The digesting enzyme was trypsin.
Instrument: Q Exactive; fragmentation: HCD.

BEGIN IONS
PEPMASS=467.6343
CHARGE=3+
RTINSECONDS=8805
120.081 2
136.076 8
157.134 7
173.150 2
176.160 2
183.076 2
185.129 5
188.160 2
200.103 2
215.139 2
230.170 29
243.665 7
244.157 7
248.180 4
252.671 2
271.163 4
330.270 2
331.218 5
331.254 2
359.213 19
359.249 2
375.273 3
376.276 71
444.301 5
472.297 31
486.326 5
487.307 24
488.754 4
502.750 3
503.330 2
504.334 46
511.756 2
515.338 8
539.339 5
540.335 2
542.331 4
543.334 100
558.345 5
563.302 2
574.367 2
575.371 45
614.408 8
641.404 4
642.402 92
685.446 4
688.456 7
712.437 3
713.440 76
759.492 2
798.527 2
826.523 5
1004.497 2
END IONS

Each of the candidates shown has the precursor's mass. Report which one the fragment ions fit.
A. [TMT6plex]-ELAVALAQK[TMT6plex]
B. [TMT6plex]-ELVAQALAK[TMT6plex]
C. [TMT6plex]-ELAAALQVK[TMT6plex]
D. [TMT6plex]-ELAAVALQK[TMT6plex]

A
Counting the matched b and y ions gives 12 for A, 5 for B, 4 for C and 8 for D.

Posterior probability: 0.99
Peak identities: 157.13 -> internal-LA-CO | 185.13 -> internal-LA | 200.10 -> internal-AQ | 230.17 -> cleaved tag | 244.16 -> y2-NH3++ | 252.67 -> y2++ | 331.22 -> a1+ | 359.21 -> b1+ | 359.25 -> y1-NH3+ | 376.28 -> y1+ | 444.30 -> a2+ | 472.30 -> b2+ | 486.33 -> y2-H2O+ | 487.31 -> y2-NH3+ | 504.33 -> y2+ | 515.34 -> a3+ | 543.33 -> b3+ | 558.35 -> y3-NH3+ | 575.37 -> y3+ | 614.41 -> a4+ | 642.40 -> b4+ | 685.45 -> a5+ | 688.46 -> y4+ | 713.44 -> b5+ | 759.49 -> y5+ | 798.53 -> a6+ | 826.52 -> b6+